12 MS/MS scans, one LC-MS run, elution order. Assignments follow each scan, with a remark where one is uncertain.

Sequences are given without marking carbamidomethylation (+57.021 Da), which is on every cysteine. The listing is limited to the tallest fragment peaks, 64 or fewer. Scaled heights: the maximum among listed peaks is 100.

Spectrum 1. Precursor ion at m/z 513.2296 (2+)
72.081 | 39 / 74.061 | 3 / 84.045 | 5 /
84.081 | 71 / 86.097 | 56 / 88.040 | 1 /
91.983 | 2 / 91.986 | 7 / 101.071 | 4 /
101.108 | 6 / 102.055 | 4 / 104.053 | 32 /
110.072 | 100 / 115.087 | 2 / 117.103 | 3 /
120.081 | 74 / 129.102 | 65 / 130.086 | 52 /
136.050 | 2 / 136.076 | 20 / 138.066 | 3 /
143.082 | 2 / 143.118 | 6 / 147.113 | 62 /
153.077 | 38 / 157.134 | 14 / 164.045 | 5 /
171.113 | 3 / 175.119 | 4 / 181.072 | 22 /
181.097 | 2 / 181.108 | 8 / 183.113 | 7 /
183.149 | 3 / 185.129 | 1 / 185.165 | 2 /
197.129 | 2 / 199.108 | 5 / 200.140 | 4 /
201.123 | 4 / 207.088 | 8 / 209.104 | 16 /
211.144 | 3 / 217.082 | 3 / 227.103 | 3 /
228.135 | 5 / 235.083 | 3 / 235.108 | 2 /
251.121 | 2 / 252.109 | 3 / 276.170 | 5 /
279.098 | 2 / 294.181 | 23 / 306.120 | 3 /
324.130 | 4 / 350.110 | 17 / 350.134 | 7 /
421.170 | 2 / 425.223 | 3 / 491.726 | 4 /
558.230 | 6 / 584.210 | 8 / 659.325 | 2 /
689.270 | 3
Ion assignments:
147.113	y1 +K
294.181	y2 +F
425.223	y3 +M
659.325	y5 +YA
181.072	b1 +[Carbamyl]-H
252.109	b2 +A
129.102	y1-H2O
130.086	y1-NH3
276.170	y2-H2O
153.077	a1
235.108	int YA
279.098	int DY
350.134	int ADY
421.170	int ADYA
84.081	immonium K-NH3
88.040	immonium D
101.108	immonium K
104.053	immonium M
110.072	immonium H
120.081	immonium F
136.076	immonium Y
Proposed sequence: [Carbamyl]-HADYAMFK
How sure: probable
Modifications: carbamylation on the N-terminus
Share of listed intensity explained: 67%

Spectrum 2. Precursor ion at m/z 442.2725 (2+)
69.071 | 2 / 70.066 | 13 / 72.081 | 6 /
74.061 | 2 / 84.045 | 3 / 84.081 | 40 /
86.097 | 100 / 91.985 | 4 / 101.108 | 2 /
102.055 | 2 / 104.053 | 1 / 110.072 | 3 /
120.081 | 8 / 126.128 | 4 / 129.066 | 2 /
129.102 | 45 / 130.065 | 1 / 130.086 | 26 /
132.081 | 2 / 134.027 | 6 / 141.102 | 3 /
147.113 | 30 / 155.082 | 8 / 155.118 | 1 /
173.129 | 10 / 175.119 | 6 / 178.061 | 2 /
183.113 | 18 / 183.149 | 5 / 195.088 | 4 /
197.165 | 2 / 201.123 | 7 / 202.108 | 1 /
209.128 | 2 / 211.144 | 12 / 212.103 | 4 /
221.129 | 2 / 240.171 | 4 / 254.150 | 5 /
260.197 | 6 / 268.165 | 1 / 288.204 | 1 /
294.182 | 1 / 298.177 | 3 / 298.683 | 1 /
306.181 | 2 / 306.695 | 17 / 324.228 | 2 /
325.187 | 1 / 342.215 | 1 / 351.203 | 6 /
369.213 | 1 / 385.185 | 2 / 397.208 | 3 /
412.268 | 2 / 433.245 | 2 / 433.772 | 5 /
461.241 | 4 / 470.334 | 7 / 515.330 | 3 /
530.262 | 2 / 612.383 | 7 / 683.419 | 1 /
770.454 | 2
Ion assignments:
175.119	y1 +R
288.204	y2 +L
515.330	y4 +NL
612.383	y5 +P
306.695	y5 2+
683.419	y6 +A
342.215	y6 2+
770.454	y7 +S
201.123	b2 +LS
369.213	b4 +AP
183.113	b2-H2O
254.150	b3-H2O
351.203	b4-H2O
173.129	a2
212.103	int PN
325.187	int PNL
70.066	immonium P
86.097	immonium L/I
Proposed sequence: LSAPNLLR
How sure: secure
Modifications: none
Share of listed intensity explained: 42%

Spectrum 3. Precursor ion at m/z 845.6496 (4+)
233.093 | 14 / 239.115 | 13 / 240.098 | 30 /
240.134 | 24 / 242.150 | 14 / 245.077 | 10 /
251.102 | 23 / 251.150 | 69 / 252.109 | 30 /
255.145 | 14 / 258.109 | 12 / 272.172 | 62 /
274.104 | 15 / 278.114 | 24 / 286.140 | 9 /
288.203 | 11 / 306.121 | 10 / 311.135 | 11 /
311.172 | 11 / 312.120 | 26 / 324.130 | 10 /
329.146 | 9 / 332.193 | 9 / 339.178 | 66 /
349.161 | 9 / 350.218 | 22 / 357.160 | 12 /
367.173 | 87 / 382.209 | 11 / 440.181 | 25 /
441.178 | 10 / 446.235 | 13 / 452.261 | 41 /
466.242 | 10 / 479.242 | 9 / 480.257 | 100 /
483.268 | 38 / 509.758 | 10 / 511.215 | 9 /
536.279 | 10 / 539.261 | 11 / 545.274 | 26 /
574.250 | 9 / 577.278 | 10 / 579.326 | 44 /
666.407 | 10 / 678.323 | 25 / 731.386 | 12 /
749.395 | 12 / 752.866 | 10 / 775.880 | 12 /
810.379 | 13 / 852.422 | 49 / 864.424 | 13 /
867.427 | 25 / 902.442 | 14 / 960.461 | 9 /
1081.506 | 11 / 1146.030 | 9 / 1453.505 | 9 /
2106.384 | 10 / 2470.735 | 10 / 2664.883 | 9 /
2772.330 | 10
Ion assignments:
272.172	y2 +PR
483.268	y4 +PN
752.866	y12 2+
810.379	y13 2+ +D
902.442	y15 2+ +AL
678.323	y17 3+ +NN[Deamidated]
1081.506	y18 2+ +E
1146.030	y19 2+ +E
367.173	b4
480.257	b5 +L
579.326	b6 +V
509.758	b10 2+
545.274	b11 2+ +A
255.145	y2-NH3
466.242	y4-NH3
349.161	b4-H2O
749.395	b8-H2O
339.178	a4
452.261	a5
350.218	int HLV
Proposed sequence: TGAHLVSTHNAEENN[Deamidated]ALDEFTQWSSRPNPR
How sure: uncertain
Close rivals: TGAHLVSTHNAEEN[Deamidated]NALDEFTQWSSRPNPR - outside chance

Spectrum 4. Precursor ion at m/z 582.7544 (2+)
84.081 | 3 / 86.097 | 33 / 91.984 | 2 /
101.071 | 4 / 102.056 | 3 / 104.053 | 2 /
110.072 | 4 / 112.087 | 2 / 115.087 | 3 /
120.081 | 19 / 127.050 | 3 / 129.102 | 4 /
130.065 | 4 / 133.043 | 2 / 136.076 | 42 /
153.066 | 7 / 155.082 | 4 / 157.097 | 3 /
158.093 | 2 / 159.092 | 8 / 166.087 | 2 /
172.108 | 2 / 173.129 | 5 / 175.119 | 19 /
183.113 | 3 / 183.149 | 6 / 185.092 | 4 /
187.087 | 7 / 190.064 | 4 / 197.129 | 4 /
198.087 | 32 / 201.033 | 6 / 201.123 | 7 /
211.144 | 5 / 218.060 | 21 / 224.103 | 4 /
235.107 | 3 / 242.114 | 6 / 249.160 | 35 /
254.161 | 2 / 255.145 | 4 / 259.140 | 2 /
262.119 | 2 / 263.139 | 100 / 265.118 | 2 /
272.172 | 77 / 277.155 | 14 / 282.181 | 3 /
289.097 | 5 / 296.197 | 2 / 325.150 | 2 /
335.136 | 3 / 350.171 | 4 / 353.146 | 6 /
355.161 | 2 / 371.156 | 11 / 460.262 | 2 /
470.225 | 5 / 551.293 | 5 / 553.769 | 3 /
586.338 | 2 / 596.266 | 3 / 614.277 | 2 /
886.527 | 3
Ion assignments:
166.087	y1 +F
263.139	y2 +P
350.171	y3 +S
218.060	b2 +GC
289.097	b3 +A
190.064	a2
224.103	int PGS-H2O
242.114	int PGS
371.156	int PGSE
470.225	int PGSEV
102.056	immonium E
120.081	immonium F
133.043	immonium C(cam)
Proposed sequence: GCAPGSEVGSPF
How sure: uncertain

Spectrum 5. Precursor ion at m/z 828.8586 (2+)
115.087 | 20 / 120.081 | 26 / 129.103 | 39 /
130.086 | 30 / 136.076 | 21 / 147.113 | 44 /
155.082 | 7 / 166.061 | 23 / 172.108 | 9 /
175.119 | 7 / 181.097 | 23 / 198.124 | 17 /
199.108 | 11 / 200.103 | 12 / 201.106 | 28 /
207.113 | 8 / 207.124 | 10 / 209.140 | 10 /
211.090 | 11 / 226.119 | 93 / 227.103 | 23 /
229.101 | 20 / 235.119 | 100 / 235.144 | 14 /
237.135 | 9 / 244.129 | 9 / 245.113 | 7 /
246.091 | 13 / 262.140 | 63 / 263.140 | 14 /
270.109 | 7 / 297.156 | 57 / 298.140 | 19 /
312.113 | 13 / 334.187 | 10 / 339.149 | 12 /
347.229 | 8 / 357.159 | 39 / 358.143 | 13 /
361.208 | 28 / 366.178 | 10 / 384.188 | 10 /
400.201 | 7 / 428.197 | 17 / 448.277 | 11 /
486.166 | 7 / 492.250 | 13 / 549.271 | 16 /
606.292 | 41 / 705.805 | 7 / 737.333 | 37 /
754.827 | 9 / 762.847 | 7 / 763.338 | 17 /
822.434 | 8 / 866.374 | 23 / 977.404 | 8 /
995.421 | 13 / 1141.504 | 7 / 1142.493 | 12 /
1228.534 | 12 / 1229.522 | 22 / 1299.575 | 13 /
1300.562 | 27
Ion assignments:
147.113	y1 +K
262.140	y2 +D
361.208	y3 +V
492.250	y4 +M
549.271	y5 +G
606.292	y6 +G
737.333	y7 +M
866.374	y8 +E
995.421	y9 +Q[Deamidated]
1142.493	y10 +F
1229.522	y11 +S
1300.562	y12 +A
763.338	y14 2+ +PQ
229.101	b2 +MP
357.159	b3 +Q
428.197	b4 +A
129.103	y1-H2O
130.086	y1-NH3
244.129	y2-H2O
245.113	y2-NH3
977.404	y9-H2O
705.805	y13-H2O 2+
754.827	y14-NH3 2+
211.090	b2-H2O
339.149	b3-H2O
201.106	a2
400.201	a4
172.108	int QA-CO
198.124	int PQ-CO
200.103	int QA
226.119	int PQ
246.091	int MGG
297.156	int PQA
384.188	int PQAS
120.081	immonium F
Proposed sequence: MPQASFQ[Deamidated]EMGGMVDK
How sure: secure
Modifications: deamidation on Q7
Share of listed intensity explained: 65%

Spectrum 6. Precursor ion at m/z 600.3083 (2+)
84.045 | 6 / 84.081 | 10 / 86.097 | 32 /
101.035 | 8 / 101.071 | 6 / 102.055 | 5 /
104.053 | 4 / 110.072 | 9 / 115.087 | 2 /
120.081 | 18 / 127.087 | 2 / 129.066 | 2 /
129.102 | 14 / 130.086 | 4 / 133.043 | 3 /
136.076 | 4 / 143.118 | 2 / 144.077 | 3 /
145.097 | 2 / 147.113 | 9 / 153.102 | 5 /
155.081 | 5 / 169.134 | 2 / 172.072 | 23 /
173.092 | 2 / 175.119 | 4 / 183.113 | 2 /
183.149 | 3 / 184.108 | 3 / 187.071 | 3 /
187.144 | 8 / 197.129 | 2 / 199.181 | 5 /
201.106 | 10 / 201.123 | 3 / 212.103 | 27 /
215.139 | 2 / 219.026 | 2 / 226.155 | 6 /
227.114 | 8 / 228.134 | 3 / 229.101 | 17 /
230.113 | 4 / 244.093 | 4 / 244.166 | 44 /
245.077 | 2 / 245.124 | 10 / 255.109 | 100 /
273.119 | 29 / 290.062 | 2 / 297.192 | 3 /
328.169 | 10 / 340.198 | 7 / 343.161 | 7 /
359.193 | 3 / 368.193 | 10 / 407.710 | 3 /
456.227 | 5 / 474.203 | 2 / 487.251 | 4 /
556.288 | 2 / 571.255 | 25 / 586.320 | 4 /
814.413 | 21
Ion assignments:
147.113	y1 +K
244.166	y2 +P
359.193	y3 +D
487.251	y4 +Q
586.320	y5 +V
814.413	y7 +PM
407.710	y7 2+
101.035	b1 +[Carbamyl]-G
172.072	b2 +A
273.119	b3 +T
129.102	y1-H2O
130.086	y1-NH3
226.155	y2-H2O
255.109	b3-H2O
368.193	b4-H2O
144.077	a2
245.124	a3
145.097	int AT-CO
155.081	int AT-H2O
173.092	int AT
187.144	int TL-CO
197.129	int TL-H2O
201.106	int PM-CO
215.139	int TL
228.134	int VQ
229.101	int PM
244.093	int QD
328.169	int PMV
343.161	int VQD
456.227	int PMVQ
474.203	int MVQD
571.255	int PMVQD
84.045	immonium Q-NH3
84.081	immonium K-NH3
86.097	immonium L/I
101.071	immonium Q
104.053	immonium M
Proposed sequence: [Carbamyl]-GATLPMVQDPK
How sure: probable
Modifications: carbamylation on the N-terminus
Share of listed intensity explained: 77%

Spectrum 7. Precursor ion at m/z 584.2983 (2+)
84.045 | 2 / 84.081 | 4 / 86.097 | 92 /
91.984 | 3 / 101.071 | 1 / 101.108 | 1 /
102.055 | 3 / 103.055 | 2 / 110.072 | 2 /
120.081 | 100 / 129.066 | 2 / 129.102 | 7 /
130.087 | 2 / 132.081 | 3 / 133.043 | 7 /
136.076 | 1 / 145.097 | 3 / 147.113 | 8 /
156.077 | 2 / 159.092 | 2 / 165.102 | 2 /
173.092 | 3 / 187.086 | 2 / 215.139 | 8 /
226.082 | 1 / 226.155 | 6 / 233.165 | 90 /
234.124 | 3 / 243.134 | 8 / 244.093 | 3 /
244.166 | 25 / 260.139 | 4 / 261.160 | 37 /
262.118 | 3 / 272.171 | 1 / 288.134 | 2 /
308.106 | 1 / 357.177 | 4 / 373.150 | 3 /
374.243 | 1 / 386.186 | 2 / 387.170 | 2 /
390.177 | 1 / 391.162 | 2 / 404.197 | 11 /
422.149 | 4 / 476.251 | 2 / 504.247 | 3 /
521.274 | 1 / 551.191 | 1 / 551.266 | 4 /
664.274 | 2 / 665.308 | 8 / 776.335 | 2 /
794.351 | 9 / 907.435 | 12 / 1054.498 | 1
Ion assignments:
147.113	y1 +K
244.166	y2 +P
404.197	y3 +C
551.266	y4 +F
665.308	y5 +N
794.351	y6 +Q[Deamidated]
907.435	y7 +L
1054.498	y8 +F
261.160	b2 +LF
374.243	b3 +L
129.102	y1-H2O
130.087	y1-NH3
226.155	y2-H2O
386.186	y3-H2O
387.170	y3-NH3
233.165	a2
215.139	int LQ[Deamidated]-CO
234.124	int NF-CO
243.134	int LQ[Deamidated]
244.093	int Q[Deamidated]N
262.118	int NF
308.106	int FC
357.177	int LQ[Deamidated]N
391.162	int Q[Deamidated]NF
422.149	int NFC
504.247	int FLQ[Deamidated]N
551.191	int Q[Deamidated]NFC
84.081	immonium K-NH3
86.097	immonium L/I
101.108	immonium K
120.081	immonium F
133.043	immonium C(cam)
Proposed sequence: LFLQ[Deamidated]NFCPK
How sure: secure
Modifications: deamidation on Q4
Share of listed intensity explained: 90%

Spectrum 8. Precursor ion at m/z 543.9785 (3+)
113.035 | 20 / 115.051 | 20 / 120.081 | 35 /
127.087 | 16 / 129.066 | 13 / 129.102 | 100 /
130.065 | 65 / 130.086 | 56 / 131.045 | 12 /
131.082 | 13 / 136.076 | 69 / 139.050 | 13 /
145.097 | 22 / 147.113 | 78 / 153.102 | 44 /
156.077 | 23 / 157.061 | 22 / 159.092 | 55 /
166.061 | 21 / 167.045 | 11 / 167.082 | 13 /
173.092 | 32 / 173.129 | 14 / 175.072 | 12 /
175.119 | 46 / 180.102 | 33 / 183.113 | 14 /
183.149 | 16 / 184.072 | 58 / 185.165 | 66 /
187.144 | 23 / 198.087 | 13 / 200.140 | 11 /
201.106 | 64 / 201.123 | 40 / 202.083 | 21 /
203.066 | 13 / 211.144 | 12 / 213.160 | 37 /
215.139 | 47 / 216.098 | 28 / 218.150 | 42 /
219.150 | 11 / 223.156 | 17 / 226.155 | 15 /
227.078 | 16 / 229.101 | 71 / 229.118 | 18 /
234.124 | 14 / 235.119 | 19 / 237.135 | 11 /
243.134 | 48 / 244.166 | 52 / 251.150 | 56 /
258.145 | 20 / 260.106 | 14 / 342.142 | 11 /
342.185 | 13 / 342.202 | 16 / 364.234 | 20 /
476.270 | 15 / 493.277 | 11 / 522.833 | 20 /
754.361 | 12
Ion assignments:
147.113	y1 +K
218.150	y2 +A
522.833	y10 2+
131.045	b1 +[Carbamyl]-S
342.142	b3 +NP
129.102	y1-H2O
130.086	y1-NH3
200.140	y2-H2O
201.123	y2-NH3
227.078	b2-H2O
Proposed sequence: [Carbamyl]-SNPMLPPHVVLAIAK
How sure: uncertain

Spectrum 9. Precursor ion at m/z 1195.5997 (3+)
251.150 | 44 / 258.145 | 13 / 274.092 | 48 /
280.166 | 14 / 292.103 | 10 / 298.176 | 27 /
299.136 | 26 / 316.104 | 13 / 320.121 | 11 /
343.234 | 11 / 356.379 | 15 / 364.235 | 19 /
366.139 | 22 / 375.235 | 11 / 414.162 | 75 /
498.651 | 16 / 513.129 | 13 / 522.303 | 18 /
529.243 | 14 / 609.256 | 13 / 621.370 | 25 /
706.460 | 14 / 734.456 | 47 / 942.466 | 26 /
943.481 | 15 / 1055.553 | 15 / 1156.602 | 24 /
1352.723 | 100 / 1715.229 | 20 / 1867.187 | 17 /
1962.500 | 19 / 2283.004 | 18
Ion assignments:
375.235	y3 +TVR
522.303	y4 +F
942.466	y7 +YQE
1055.553	y8 +L
1156.602	y9 +T
1352.723	y11 +PV
258.145	b3 +GSL
621.370	b6 +IIH
734.456	b7 +I
706.460	a7
280.166	int LSP-H2O
298.176	int LSP
299.136	int SPN
364.235	int IIH
414.162	int PNSD
529.243	int HIYD
Proposed sequence: GSLIIHIYDLSPSPNSDYCVPVTLYQEFTVR isolated at M+1
How sure: probable
Close rivals: GSLIIHIYDLSPSPN[Deamidated]SDYCVPVTLYQEFTVR - outside chance
Modifications: only the fixed ones
Share of listed intensity explained: 61%

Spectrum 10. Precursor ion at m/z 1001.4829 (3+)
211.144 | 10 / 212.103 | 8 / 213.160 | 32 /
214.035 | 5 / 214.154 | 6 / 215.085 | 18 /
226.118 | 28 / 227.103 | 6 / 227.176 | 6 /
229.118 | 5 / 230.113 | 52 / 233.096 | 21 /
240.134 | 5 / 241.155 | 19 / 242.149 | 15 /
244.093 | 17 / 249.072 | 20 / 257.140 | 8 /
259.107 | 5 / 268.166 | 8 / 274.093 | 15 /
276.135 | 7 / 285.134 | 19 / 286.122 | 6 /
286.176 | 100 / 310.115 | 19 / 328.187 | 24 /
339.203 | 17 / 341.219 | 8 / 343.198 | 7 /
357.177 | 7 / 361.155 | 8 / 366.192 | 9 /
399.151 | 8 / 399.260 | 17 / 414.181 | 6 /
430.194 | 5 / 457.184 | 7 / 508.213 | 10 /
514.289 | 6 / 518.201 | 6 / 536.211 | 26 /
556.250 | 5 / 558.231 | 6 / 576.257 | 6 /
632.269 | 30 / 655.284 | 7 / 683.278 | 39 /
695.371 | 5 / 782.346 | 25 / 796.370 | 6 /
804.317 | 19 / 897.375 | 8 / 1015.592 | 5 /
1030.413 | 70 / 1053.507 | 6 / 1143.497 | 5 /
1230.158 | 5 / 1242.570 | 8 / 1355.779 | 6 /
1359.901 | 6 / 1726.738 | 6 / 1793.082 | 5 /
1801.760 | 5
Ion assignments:
249.072	y2 +DD
632.269	y5 +HFV
804.317	y7 +GD
1030.413	y9 +PE
1143.497	y10 +I
1242.570	y11 +V
286.176	b3 +SVV
399.260	b4 +L
514.289	b5 +D
268.166	b3-H2O
695.371	b7-H2O
310.115	int GDH
328.187	int VLD
341.219	int QLV
343.198	int TQL
357.177	int LDQ
361.155	int MTQ
399.151	int PEGD
457.184	int GDHF
536.211	int PEGDH
683.278	int PEGDHF
Proposed sequence: SVVLDQANNFQAMTQLVIPEGDHFVDD
How sure: probable
Modifications: none
Share of listed intensity explained: 48%

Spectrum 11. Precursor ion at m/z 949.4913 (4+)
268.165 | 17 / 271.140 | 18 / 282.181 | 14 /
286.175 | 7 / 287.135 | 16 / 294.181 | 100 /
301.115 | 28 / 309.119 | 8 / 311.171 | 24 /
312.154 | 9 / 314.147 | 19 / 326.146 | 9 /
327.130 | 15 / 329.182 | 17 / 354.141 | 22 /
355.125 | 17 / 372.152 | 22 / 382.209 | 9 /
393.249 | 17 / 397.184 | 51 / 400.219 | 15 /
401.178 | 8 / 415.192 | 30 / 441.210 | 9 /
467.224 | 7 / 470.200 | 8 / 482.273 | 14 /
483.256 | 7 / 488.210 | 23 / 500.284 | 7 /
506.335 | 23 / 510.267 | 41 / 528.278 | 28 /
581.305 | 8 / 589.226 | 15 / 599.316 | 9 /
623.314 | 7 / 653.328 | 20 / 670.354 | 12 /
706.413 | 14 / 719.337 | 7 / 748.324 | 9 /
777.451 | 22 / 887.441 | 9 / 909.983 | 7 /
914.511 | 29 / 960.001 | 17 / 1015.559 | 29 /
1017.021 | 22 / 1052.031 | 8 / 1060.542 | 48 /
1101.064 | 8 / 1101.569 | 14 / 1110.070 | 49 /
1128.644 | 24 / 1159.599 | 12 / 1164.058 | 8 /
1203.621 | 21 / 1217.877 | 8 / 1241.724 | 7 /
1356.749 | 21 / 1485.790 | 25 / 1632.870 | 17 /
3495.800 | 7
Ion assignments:
294.181	y2 +FK
393.249	y3 +V
506.335	y4 +L
706.413	y6 +AE
777.451	y7 +A
914.511	y8 +H
1015.559	y9 +T
1128.644	y10 +L
1241.724	y11 +I
1356.749	y12 +D
1485.790	y13 +E
1632.870	y14 +F
960.001	y17 2+ +TNA
1017.021	y18 2+ +N
1060.542	y19 2+ +S
1110.070	y20 2+ +V
1159.599	y21 2+ +V
314.147	b3 +AQN
415.192	b4 +T
528.278	b5 +I
599.316	b6 +A
670.354	b7 +A
1052.031	y19-NH3 2+
1101.064	y20-H2O 2+
1101.569	y20-NH3 2+
397.184	b4-H2O
510.267	b5-H2O
581.305	b6-H2O
653.328	b7-NH3
500.284	a5
268.165	int TIA-H2O
286.175	int TIA
287.135	int TNA
301.115	int NGE
311.171	int NTI-H2O
329.182	int NTI
372.152	int ANGE
400.219	int NTIA
401.178	int NTNA
Proposed sequence: AQNTIAASFANGELSVVSNTNAFEDILTHAAELVFK isolated at M+2
How sure: favoured
Close rivals: AQNTIAASFAN[Deamidated]GELSVVSNTNAFEDILTHAAELVFK isolated at M+1 - outside chance

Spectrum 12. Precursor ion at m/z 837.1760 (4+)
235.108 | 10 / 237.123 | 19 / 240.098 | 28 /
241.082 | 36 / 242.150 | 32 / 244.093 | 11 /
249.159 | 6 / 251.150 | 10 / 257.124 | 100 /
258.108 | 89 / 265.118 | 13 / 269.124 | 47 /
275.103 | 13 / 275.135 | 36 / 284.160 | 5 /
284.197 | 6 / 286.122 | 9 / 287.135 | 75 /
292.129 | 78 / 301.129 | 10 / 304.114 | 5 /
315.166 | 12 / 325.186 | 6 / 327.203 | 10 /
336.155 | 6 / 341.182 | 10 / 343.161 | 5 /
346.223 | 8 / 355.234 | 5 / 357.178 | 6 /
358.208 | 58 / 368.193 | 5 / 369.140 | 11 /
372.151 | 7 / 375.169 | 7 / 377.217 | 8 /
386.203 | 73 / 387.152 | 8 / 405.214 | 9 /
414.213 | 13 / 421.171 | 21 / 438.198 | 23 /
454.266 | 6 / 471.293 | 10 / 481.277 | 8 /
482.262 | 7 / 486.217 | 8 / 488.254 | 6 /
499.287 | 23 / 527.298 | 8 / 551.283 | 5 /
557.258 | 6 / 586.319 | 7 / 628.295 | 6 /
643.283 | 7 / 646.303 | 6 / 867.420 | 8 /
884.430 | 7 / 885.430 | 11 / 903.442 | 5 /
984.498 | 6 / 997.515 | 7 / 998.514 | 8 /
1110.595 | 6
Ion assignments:
275.135	y2 +QQ
438.198	y3 +Y
551.283	y4 +L
287.135	b3 +ATN
386.203	b4 +V
499.287	b5 +L
586.319	b6 +S
903.442	b9 +DTT
257.124	y2-H2O
258.108	y2-NH3
421.171	y3-NH3
269.124	b3-H2O
368.193	b4-H2O
481.277	b5-H2O
482.262	b5-NH3
885.430	b9-H2O
984.498	b10-H2O
358.208	a4
471.293	a5
242.150	int VAA
284.197	int GIL
292.129	int YAG
304.114	int SDT
315.166	int TNV
327.203	int NVL
336.155	int TYA
343.161	int DQV
355.234	int ILQ
357.178	int LQD
372.151	int QDQ
405.214	int LYQ
414.213	int YHI
527.298	int YHIL
Proposed sequence: ATNVLSDTTVAAM[Oxidation]TYAGILQDQVYHILYQQ isolated at M+2
How sure: probable
Modifications: oxidation on M13
Share of listed intensity explained: 73%

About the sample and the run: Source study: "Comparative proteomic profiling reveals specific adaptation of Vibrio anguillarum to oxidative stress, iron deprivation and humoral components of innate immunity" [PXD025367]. The study examines how the fish pathogen Vibrio anguillarum adapts its proteome to conditions mimicking vibriosis: growth phase, oxidative stress, iron limitation and exposure to salmon serum (complement). Cell pellets and secretomes were profiled by label-free proteomics. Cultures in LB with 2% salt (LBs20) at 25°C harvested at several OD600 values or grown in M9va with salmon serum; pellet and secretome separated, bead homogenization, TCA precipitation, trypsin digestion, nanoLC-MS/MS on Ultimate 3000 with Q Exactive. Experimental condition: organism: Vibrio anguillarum. Enzymatic digestion was performed using trypsin. The instrument in this experiment was Q Exactive; ions were fragmented by HCD.